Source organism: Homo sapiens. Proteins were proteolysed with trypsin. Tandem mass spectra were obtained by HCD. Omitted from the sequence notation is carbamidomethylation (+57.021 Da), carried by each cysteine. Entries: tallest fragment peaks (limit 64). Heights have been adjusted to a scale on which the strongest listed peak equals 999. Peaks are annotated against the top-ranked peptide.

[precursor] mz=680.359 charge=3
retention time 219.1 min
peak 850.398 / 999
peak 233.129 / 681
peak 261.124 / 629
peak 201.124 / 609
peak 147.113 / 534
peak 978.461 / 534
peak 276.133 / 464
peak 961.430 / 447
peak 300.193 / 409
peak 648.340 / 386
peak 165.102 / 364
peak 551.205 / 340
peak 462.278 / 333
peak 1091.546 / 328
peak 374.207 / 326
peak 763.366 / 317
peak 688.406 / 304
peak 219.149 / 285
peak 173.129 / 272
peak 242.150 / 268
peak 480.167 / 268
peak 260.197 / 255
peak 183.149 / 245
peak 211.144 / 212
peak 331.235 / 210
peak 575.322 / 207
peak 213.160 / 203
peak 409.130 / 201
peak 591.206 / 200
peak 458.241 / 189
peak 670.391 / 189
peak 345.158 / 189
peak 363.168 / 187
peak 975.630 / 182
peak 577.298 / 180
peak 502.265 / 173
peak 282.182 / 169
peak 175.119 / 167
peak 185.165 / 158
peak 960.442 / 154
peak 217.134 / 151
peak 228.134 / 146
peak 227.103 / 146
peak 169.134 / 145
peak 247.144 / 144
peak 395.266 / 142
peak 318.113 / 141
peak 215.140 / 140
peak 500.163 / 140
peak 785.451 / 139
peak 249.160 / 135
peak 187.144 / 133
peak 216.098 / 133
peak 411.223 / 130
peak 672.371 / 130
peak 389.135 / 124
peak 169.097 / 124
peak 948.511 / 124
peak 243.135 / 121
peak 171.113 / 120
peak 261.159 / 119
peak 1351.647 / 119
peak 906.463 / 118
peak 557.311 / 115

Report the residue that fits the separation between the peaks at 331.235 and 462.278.
The spacing of 131.043 matches methionine (M), whose residue mass is 131.040.

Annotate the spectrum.
147.113 = y1 +K; 260.197 = y2 +L; 331.235 = y3 +A; 462.278 = y4 +M; 577.298 = y5 +D; 648.340 = y6 +A; 763.366 = y7 +D; 850.398 = y8 +S; 978.461 = y9 +Q; 1091.546 = y10 +L; 1351.647 = y12 +PY; 276.133 = b2 +FQ; 363.168 = b3 +S; 575.322 = b5 +LV; 688.406 = b6 +L; 785.451 = b7 +P; 948.511 = b8 +Y; 960.442 = y9-H2O; 961.430 = y9-NH3; 345.158 = b3-H2O; 458.241 = b4-H2O; 557.311 = b5-H2O; 670.391 = b6-H2O; 173.129 = internal SL-CO; 183.149 = internal LP-CO; 185.165 = internal LV-CO; 201.124 = internal SL; 211.144 = internal LP; 213.160 = internal LV; 216.098 = internal QS; 233.129 = internal PY-CO; 242.150 = internal LQ; 261.124 = internal PY; 282.182 = internal SLV-H2O; 300.193 = internal SLV; 318.113 = internal ADM; 374.207 = internal LPY; 502.265 = internal PYLQ

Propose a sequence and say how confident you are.
FQSLVLPYLQSDADMALK
Reliability: almost certain, 99%